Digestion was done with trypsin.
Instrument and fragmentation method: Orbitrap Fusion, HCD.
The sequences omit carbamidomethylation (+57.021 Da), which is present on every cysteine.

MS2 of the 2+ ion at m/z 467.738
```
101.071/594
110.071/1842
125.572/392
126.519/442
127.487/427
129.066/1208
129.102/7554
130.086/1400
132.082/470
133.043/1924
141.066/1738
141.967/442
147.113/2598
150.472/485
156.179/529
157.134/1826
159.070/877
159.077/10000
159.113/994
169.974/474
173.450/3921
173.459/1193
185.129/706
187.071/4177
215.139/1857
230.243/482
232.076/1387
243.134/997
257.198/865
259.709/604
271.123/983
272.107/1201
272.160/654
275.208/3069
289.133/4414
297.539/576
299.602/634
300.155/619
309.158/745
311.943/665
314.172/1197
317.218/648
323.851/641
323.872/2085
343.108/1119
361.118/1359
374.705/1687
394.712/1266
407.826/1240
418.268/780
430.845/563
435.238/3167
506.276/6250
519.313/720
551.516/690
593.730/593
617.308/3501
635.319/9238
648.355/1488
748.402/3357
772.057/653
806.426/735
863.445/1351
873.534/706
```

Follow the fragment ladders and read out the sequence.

Given a precursor m/z of 467.738 and a charge of 2+, the neutral mass equals 933.461 Da.

Series: y; read from: C-terminus; start: water plus a proton (19.018):
y1 147.113: +128.095 = K
y2 275.208: +128.095 = K
y3 435.238: +160.030 = C(+57.02)
y4 506.276: +71.038 = A
y5 635.319: +129.043 = E
y6 748.402: +113.083 = L/I
What remains between the final y ion and the whole peptide (MH+)? 186.07 = a gap (could be W, or A + D, or E + G, in either order)

The b-ion series, read from the N-terminus, with a start of 1.007 (one proton):
b? 187.071: +186.064 = a gap (could be W, or A + D, or E + G, in either order)
b? 300.155: +113.084 = L/I

Together the steps give <186.064>LEACKK, with each open stretch written as its mass. Mass does not tell L from I, so L stands for either.

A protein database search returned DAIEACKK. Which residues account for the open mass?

The gap of 186.064 is DA, calculated 186.064.
Whole peptide: calculated 933.459 Da, measured 933.461.

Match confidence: firm, 99%
Annotation:
- 129.102: y1-H2O
- 130.086: y1-NH3
- 133.043: immonium C(cam)
- 147.113: y1
- 157.134: int(AI-CO)
- 159.077: a2
- 185.129: int(AI)
- 187.071: b2
- 215.139: int(IE-CO)
- 232.076: int(AC)
- 243.134: int(IE)
- 257.198: y2-H2O
- 272.160: a3
- 275.208: y2
- 289.133: int(CK)
- 300.155: b3
- 309.158: y5-H2O^2
- 314.172: int(AIE)
- 343.108: int(EAC-H2O)
- 361.118: int(EAC)
- 374.705: y6^2
- 435.238: y3
- 506.276: y4
- 617.308: y5-H2O
- 635.319: y5
- 748.402: y6